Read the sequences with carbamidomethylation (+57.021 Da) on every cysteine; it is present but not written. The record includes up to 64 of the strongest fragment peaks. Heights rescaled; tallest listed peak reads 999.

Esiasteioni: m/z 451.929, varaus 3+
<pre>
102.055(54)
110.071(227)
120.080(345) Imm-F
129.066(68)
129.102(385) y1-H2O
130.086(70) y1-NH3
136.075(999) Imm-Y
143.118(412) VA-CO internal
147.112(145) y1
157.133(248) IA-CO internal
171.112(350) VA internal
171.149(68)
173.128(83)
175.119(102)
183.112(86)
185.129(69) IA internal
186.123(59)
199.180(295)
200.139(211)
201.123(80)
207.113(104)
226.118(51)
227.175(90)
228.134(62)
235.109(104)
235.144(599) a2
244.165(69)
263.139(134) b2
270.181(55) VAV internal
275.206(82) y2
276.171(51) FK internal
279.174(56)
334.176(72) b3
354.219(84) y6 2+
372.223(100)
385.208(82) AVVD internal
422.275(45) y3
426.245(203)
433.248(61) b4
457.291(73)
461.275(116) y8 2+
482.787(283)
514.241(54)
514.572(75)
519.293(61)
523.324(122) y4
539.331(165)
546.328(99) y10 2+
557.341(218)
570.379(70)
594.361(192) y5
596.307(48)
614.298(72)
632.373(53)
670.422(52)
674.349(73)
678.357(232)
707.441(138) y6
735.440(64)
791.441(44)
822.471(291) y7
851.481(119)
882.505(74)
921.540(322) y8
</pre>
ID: YVAVVDIATFKK (confidence 99%)
Formula: C65H104N14O17
Calculated mass: 1352.7704 Da
Explained intensity: 58%
Backbone bonds with an ion: 10 of 11
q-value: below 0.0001
Stretches of unproven order: Y1-V2

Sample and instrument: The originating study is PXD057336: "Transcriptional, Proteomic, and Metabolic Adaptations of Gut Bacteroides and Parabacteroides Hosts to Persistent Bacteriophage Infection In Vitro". The study asks how gut Bacteroides and Parabacteroides hosts adapt to persistent phage infection (crAss-like and other phages), allowing phage and host to coexist. Four phage-host pairs were serially co-cultured with phage, or without phage as controls, for 5 days in FAB medium, with 4 biological replicates each. Cell pellets and culture supernatants were collected at mid-log phase on day 5 for proteomics. The proteins had been digested by trypsin. These are HCD spectra acquired on Orbitrap Exploris 480.